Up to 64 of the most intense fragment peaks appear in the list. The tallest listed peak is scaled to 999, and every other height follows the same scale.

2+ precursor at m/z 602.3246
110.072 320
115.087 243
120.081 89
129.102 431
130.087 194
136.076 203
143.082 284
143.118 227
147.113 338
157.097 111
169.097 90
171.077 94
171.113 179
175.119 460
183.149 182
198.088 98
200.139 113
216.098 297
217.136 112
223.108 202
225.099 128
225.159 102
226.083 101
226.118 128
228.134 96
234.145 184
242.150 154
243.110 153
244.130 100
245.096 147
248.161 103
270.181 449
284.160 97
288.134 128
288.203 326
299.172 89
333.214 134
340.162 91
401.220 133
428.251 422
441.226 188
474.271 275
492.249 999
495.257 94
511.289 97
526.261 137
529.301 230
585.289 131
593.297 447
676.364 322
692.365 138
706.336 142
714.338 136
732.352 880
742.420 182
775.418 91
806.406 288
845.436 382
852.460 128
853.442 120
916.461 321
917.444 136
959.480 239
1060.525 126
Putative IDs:
1. VGIQNVTPM(ox)TK: 99%
Mods: oxidation on M9; Chemical formula: C51H90N14O17S; Matched intensity: 35%; Cleavages seen: 8 of 10; Organism: Spodoptera frugiperda; Residues the ladder does not order: V1-G2, P8-M9
Peak labels:
492.25 y_4+
270.18 b_3+
593.30 y_5+
129.10 a_2+
428.25 y_4-CH4SO+
147.11 y_1+
916.46 y_8-H2O+
806.41 y_7+
529.30 y_5-CH4SO+
130.09 y_1-NH3+
692.37 y_6+
917.44 y_8-NH3+
157.10 b_2+
248.16 y_2+
495.26 b_5-NH3+
299.17 int(GIQ)

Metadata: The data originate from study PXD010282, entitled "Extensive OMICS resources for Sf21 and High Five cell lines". The study covers Spodoptera frugiperda and Trichoplusia ni. Conditions of this sample: strain: Sf21; material: cells; extract: tryptic peptides, high pH reversed-phase prefractionated; method: MaxQuant Andromeda peak list, HCD FTMS. Digest: trypsin. Note that fragments of known charge are reported as if singly charged.